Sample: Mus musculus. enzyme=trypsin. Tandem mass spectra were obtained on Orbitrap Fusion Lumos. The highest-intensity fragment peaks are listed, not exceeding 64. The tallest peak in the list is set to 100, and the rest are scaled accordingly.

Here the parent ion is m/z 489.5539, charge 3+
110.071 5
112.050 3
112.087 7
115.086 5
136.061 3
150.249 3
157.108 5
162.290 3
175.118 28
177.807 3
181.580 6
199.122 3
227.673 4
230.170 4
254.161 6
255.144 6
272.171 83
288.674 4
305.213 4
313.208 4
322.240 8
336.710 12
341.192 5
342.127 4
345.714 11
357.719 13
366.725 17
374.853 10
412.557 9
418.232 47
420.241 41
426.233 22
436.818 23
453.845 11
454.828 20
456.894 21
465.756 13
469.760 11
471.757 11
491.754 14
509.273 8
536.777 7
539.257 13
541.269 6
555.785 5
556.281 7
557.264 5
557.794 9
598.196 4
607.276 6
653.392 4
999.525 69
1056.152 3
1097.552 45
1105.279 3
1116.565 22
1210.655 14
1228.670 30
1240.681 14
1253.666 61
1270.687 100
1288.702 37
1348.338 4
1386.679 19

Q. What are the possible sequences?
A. [+304.2071]-DRRES[+79.9663]S[+79.9663]PR
Probability: 99%
Runners-up: none found

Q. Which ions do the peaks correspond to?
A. y1 = 175.118 | y2 = 272.171 | b1 = 420.241 | b2^2+ = 288.674 | b3^2+ = 366.725 | y1-18 = 157.108 | y2-18 = 254.161 | y2-17 = 255.144 | y3-98 = 341.192 | b3-18^2+ = 357.719 | b5-98^2+ = 465.756 | p-98^3+ = 456.894 | imm. R-17 = 112.087 | intact tag = 305.213

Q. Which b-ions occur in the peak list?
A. b1, b2 and b3.

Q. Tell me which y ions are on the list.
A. y1 and y2.